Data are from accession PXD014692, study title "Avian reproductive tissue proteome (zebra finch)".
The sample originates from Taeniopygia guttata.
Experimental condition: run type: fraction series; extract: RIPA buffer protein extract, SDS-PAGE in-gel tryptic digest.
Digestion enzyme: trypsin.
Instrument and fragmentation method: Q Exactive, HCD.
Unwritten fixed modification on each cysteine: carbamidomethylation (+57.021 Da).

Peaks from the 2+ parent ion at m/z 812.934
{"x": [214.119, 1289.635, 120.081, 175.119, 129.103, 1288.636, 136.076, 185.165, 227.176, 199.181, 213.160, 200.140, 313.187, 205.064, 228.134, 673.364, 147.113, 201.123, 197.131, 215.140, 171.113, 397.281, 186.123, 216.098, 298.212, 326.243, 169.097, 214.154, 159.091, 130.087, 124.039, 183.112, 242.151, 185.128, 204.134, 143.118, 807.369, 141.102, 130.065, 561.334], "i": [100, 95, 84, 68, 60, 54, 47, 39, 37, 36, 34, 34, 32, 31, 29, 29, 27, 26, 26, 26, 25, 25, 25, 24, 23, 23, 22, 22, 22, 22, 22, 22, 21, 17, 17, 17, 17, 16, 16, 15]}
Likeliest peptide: GM[Oxidation]LENCILLSLFAK
Probability correct: 45%
Marked peaks:
Imm-F	120.08
y1-H2O	129.10
y1-NH3	130.09
y1	147.11
y2-H2O	200.14
y2-NH3	201.12
b2	205.06